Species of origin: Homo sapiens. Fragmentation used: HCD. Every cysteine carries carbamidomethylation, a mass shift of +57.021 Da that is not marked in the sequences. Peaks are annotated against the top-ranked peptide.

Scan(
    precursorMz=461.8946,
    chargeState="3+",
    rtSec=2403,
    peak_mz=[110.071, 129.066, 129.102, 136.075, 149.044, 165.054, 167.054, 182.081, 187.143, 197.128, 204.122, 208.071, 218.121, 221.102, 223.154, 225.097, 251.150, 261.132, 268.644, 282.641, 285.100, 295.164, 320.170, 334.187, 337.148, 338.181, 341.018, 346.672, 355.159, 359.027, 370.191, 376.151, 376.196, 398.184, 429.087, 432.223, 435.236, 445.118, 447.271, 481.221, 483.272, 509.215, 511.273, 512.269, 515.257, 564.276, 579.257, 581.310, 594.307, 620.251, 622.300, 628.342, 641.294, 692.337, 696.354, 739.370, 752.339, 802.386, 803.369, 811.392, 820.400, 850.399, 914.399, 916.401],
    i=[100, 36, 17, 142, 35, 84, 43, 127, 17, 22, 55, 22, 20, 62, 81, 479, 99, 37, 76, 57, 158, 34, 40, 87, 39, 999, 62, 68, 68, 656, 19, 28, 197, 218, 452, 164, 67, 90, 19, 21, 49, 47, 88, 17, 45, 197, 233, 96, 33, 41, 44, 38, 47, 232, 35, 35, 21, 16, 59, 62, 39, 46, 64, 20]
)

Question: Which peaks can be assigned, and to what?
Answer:
b3: 338.181
b2: 225.097
y4: 579.257
b6: 692.337
LM[+15.9949]H internal: 398.184
b5: 564.276
y3: 432.223
M[+15.9949]H internal: 285.100
imm(Y): 136.075
y1: 182.081
imm(H): 110.071
HI internal: 251.150
HI-CO internal: 223.154
PEQ internal: 355.159
b6^2: 346.672
b4: 435.236
y6-NH3: 803.369
b5^2: 282.641
y4-CH4SO: 515.257
b3-H2O: 320.170
PEQ-H2O internal: 337.148
y6: 820.400
y5-CH4SO: 628.342
y2: 295.164
PEQLM[+15.9949]H internal: 752.339
b4^2: 218.121

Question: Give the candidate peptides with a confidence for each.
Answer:
- SHIPEQLM[+15.9949]HIY	secure